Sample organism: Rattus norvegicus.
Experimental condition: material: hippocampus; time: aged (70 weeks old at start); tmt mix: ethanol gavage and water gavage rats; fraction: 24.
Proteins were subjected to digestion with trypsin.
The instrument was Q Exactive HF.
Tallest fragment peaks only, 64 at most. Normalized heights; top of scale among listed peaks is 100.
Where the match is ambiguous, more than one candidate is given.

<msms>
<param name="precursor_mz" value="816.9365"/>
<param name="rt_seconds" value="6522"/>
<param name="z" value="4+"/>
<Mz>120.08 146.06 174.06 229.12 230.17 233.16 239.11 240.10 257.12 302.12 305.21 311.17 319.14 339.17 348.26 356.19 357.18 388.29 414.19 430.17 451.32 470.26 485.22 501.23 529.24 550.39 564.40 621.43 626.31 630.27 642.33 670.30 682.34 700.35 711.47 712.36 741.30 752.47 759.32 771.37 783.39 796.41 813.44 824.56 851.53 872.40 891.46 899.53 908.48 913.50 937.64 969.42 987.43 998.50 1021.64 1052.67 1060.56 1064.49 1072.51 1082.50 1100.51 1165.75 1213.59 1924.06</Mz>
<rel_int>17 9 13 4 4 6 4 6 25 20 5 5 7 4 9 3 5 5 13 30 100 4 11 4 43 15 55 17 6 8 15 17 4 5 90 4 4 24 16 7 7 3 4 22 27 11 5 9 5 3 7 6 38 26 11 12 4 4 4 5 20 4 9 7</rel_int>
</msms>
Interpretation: [Acetyl]-MQQVLENLTELPSSTGAEEIDLIFLK[TMTpro]
Assignment confidence: almost certain
Modifications: acetylation on the N-terminus and a TMTpro tag on K26
Molecular formula: C139[13C]7H239N31[15N]2O48S
Theoretical neutral mass: 3263.7172 Da
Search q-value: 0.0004
Neutral mass: 3263.717 Da
Residues whose order the peaks leave open: N7-L8, T9-L11, P12-E19
Fragment annotation: 120.08: F immonium; 146.06: a1; 174.06: b1; 229.12: ID internal; 257.12: QQ internal; 302.12: b2; 305.21: tag ion; 339.17: LEN-H2O internal; 356.19: QQV internal; 357.18: LEN internal; 430.17: b3; 451.32: y1; 470.26: QVLE internal; 501.23: PSSTGA internal; 529.24: b4; 564.40: y2; 642.33: b5; 711.47: y3; 771.37: b6; 824.56: y4; 937.64: y5; 998.50: b8; 1052.67: y6; 1165.75: y7; 1924.06: y15